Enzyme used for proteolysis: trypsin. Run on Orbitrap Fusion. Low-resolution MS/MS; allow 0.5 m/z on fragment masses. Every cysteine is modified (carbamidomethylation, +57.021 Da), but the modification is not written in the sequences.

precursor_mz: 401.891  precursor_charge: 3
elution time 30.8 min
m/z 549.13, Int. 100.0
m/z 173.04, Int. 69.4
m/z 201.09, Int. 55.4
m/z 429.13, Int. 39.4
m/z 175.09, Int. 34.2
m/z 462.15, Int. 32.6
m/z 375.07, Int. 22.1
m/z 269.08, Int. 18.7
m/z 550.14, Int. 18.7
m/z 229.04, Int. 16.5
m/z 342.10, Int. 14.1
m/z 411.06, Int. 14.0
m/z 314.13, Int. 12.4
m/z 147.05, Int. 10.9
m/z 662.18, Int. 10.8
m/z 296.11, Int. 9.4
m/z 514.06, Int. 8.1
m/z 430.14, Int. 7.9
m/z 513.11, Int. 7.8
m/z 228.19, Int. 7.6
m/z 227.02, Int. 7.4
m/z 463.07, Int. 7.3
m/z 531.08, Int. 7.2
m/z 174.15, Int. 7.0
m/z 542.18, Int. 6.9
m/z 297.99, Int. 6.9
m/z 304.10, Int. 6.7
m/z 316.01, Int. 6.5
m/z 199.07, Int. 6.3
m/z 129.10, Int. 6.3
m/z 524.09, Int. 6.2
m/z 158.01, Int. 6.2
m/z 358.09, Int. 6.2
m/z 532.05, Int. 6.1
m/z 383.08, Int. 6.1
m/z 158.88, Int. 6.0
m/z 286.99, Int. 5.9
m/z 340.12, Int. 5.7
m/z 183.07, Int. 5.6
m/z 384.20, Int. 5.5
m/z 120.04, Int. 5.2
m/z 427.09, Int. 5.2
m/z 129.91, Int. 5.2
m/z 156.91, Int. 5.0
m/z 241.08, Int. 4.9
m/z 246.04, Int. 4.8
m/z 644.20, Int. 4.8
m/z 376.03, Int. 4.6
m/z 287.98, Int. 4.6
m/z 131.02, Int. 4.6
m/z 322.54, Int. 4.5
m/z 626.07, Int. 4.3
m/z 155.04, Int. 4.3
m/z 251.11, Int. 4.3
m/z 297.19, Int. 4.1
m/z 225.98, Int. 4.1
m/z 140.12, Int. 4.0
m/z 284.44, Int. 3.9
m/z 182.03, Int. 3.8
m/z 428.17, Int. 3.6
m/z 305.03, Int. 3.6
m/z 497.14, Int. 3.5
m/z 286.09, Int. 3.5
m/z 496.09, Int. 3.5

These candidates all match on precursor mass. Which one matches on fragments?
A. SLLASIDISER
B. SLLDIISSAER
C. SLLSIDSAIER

The answer is B, SLLDIISSAER. Matches (b and y ions) = 4 for A, 10 for B and 6 for C.

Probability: 99%
Marked peaks: y5 (549.13); a2 (173.04); b2 (201.09); b4 (429.13); y1 (175.09); y4 (462.15); y3 (375.07); y5 iso1 (550.14); b4-H2O (411.06); b3 (314.13); y6 (662.18); b3-H2O (296.11); b4 iso1 (430.14); y4 iso1 (463.07); b5 (542.18); y2 (304.10); y3 iso1 (376.03)